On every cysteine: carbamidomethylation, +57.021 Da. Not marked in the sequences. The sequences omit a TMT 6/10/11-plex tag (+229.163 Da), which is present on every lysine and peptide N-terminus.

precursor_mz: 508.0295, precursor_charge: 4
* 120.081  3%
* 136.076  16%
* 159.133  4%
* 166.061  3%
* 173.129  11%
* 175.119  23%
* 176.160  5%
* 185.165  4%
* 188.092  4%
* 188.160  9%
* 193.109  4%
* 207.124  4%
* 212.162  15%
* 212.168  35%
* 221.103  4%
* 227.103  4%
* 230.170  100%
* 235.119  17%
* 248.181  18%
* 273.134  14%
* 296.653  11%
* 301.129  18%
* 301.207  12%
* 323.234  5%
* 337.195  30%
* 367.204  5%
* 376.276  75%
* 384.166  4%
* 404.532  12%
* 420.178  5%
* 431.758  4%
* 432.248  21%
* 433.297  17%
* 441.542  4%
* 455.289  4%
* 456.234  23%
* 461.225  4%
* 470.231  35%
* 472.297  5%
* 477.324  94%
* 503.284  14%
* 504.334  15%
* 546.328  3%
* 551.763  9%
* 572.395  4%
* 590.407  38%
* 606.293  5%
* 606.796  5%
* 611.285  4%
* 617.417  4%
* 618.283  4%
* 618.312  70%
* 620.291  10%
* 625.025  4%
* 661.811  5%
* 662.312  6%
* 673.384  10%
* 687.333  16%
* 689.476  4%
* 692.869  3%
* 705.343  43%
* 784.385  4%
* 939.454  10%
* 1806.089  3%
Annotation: 376.276 -> y1 | 477.324 -> y2 | 590.407 -> y3 | 689.476 -> y4 | 301.207 -> b1 | 432.248 -> b2 | 503.284 -> b3 | 618.312 -> b4 | 705.343 -> b5 | 939.454 -> b7 | 470.231 -> b7^2 | 551.763 -> b8^2 | 620.291 -> b9^2 | 572.395 -> y3-18 | 455.289 -> y6-18^2 | 687.333 -> b5-18 | 784.385 -> b6-18 | 461.225 -> b7-18^2 | 611.285 -> b9-18^2 | 661.811 -> b10-18^2 | 207.124 -> internal-PH-28 | 235.119 -> internal-PH | 273.134 -> internal-HY-28 | 301.129 -> internal-HY | 136.076 -> imm(Y) | 230.170 -> whole tag | 662.312 -> b10-18^2 isotope
Potential peptides:
1. AMADSPHYHTVLTK | 0.99
Calculated mass: 2028.0868 Da
Precursor mass error: +1.0 ppm
Share of listed intensity explained: 67%
Cleavages seen: 12 of 13
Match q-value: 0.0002
Stretches of unproven order: P6-H7

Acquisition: In terms of species, the sample is from Mus musculus. Experimental condition: material: liver. Digestion protease: trypsin. The experiment used Q Exactive HF as its mass spectrometer.